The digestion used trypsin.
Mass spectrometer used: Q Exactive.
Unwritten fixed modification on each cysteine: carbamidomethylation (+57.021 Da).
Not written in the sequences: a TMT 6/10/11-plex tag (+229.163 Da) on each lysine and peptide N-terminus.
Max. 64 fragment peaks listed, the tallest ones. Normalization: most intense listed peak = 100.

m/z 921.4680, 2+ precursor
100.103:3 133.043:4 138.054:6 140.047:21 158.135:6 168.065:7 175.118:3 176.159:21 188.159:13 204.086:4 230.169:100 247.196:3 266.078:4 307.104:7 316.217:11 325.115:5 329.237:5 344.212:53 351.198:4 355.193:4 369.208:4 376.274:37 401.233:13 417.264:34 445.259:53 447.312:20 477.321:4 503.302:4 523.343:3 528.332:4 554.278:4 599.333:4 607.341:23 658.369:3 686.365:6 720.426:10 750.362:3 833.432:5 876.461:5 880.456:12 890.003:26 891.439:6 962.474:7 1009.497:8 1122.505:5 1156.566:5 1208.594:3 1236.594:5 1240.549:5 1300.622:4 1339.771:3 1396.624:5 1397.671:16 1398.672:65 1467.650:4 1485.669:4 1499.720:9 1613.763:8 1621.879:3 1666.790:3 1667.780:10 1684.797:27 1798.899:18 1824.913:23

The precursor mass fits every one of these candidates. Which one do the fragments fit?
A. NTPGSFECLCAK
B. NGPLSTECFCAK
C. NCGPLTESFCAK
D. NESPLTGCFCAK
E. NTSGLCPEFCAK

Which one? A, NTPGSFECLCAK.

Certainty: very strong
Interpreted peaks: y1 at 376.274 | y2 at 447.312 | y3 at 607.341 | y4 at 720.426 | y5 at 880.456 | y6 at 1009.497 | y7 at 1156.566 | y9 at 1300.622 | y10 at 1397.671 | b1 at 344.212 | b2 at 445.259 | b4 at 599.333 | b5 at 686.365 | b6 at 833.432 | b7 at 962.474 | b8 at 1122.505 | a1 at 316.217 | a2 at 417.264 | a5 at 658.369 | C(cam) immonium at 133.043 | whole tag at 230.169